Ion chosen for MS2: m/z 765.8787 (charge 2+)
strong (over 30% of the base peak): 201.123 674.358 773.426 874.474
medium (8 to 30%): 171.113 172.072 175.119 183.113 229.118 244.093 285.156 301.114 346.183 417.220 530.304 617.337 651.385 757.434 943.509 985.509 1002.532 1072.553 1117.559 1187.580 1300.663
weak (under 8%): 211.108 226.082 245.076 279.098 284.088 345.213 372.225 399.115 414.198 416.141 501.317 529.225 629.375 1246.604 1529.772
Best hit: IGNEDQTVGSIAGGGR
Estimated confidence: high
Elemental formula: C61H103N21O25 | Calculated monoisotopic mass: 1529.7434 Da | Share of listed intensity explained: 76% | Backbone bonds with an ion: 12 of 15 | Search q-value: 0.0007 | Measured neutral mass: 1529.743 Da | Residues whose order the peaks leave open: I1-G2
Labelled peaks:
| m/z | ion |
|---|---|
| 171.113 | b2 |
| 172.072 | GN internal |
| 175.119 | y1 |
| 183.113 | TV-H2O internal |
| 201.123 | TV internal |
| 226.082 | NE-H2O internal |
| 244.093 | NE internal |
| 245.076 | ED internal |
| 285.156 | b3 |
| 301.114 | GNE internal |
| 346.183 | y4 |
| 414.198 | b4 |
| 416.141 | GNED internal |
| 417.220 | y5 |
| 529.225 | b5 |
| 530.304 | y6 |
| 617.337 | y7 |
| 674.358 | y8 |
| 773.426 | y9 |
| 874.474 | y10 |
| 985.509 | y11-NH3 |
| 1002.532 | y11 |
| 1117.559 | y12 |
| 1246.604 | y13 |

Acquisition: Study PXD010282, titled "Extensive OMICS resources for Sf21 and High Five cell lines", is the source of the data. The study covers Spodoptera frugiperda and Trichoplusia ni. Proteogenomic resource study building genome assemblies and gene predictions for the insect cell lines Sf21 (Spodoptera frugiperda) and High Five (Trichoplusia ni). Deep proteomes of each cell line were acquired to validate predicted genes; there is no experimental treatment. The digestion used trypsin. The software merged each recognised isotope cluster into one peak at charge 1.